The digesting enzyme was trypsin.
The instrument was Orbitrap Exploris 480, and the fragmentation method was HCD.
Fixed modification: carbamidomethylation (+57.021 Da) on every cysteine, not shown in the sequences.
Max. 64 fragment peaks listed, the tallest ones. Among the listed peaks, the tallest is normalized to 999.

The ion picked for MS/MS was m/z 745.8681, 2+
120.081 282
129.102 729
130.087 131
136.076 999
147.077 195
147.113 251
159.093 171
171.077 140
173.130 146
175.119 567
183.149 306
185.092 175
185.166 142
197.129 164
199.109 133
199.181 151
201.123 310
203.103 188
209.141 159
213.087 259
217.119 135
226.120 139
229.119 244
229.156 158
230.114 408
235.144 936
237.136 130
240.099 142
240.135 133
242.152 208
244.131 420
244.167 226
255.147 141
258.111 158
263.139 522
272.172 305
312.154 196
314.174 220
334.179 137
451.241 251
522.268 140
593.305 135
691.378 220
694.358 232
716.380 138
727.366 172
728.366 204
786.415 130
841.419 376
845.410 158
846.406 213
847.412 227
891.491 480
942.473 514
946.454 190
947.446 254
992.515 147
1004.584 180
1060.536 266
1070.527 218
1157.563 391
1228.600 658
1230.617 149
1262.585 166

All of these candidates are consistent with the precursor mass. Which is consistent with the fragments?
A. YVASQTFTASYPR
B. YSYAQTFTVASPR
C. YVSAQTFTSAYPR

Which one? A, YVASQTFTASYPR.

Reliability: 99%
Peak identities: y1 175.12, y2 272.17, y4 522.27, y5 593.31, y6 694.36, y7 841.42, y8 942.47, y9 1070.53, y10 1157.56, y11 1228.60, b2 263.14, b3 334.18, y2-NH3 255.15, a2 235.14, immonium F 120.08, immonium Y 136.08